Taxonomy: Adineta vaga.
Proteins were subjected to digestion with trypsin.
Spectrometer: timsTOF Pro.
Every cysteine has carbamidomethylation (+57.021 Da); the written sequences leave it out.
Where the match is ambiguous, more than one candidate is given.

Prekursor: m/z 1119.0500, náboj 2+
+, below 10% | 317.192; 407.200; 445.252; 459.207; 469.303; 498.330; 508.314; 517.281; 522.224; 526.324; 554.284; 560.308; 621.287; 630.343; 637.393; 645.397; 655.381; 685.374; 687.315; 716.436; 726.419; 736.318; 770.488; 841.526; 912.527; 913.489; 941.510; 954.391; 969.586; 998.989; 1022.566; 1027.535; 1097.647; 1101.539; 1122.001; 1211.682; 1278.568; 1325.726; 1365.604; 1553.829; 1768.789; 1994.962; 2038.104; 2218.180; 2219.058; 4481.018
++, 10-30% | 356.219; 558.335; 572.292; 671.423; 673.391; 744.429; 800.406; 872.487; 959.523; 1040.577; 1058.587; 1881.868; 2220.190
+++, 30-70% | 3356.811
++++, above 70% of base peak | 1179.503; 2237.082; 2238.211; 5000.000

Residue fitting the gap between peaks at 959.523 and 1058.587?
The gap is 99.064, which matches valine (V), residue mass 99.068.

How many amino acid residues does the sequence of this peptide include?
It contains 20 residues.

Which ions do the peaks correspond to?
y3 407.200
y4 522.224
y5 621.287
y6 736.318
y10 1179.503
y11 1278.568
y12 1365.604
y16 1768.789
y17 1881.868
y18 1994.962
b3 356.219
b4 469.303
b5 526.324
b6 673.391
b7 744.429
b8 872.487
b9 959.523
b10 1058.587
b5-H2O 508.314
b6-H2O 655.381
b7-H2O 726.419
b9-H2O 941.510
b10-H2O 1040.577
a5 498.330
a6 645.397
a7 716.436
precursor 2237.082

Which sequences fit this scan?
1. EILLGFAQSVSQPMDVDMEK 0.99

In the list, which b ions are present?
b3, b4, b5, b6, b7, b8, b9 and b10.

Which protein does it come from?
PCI domain-containing protein (XAT740_LOCUS40179, A0A815U0Y6, Adineta ricciae), residues 88 to 107 (not unique: other genes encoding it, 1).